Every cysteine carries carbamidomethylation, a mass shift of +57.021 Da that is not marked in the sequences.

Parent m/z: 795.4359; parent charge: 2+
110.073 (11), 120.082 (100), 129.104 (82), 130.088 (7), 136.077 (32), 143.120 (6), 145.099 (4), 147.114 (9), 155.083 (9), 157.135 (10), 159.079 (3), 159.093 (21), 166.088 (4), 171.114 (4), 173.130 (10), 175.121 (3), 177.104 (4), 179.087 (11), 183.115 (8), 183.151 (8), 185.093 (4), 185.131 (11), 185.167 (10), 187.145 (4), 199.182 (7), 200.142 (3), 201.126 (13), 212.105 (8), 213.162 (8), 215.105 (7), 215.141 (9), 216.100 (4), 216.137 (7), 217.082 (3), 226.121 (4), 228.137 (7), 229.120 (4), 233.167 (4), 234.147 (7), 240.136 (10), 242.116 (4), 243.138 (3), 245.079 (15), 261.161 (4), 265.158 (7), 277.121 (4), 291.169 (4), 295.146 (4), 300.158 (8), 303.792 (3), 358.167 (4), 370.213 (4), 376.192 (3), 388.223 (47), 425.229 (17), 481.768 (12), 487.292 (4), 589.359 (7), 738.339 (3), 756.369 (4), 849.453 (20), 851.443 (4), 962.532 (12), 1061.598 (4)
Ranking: none found
Observed mass: 1588.857 Da

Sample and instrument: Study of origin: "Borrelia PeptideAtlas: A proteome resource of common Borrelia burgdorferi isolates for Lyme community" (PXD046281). The analysed material came from Borreliella burgdorferi. Sample conditions: strain: B31; time: stationary phase; method: Q Exactive.